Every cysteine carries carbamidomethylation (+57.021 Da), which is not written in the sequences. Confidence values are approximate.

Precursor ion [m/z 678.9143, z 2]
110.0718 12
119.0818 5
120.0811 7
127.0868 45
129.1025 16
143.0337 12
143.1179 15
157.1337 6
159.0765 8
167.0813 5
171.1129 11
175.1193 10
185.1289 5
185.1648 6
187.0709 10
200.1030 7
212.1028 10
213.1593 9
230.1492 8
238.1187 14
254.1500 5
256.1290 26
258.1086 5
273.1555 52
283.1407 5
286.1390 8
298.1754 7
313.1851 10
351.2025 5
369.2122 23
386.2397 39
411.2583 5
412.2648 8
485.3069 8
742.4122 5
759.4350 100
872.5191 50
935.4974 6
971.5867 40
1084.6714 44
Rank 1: (+43.01)-TKLVLPSLISSR, 90%
Mods: carbamylation on the N-terminus | Formula: C60H109N17O18 | Monoisotopic mass: 1355.8137 Da | Precursor mass error: +0.3 ppm | Share of listed intensity explained: 63% | Bonds covered: 5 of 11 | Species: Homo sapiens | Neutral mass: 1355.814 Da | Order not shown by the fragments: T1-K2, P6-S11
What each peak is: 175.1193 -> y1, 759.4350 -> y7, 872.5191 -> y8, 971.5867 -> y9, 1084.6714 -> y10, 273.1555 -> b2, 386.2397 -> b3, 485.3069 -> b4, 742.4122 -> y7-NH3, 256.1290 -> b2-NH3, 369.2122 -> b3-NH3, 185.1648 -> LV-CO internal, 213.1593 -> LV internal, 298.1754 -> LPS internal, 411.2583 -> LPSL internal

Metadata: The sample material stems from Homo sapiens. Experimental condition: material: lung tissue; clinical group: adjacent non-tumor lung; method: label-free LC-MS/MS, Q Exactive, basic reversed-phase fractionation; fraction: bRPLC fraction 01. Digest: trypsin. Ion dissociation was performed by HCD.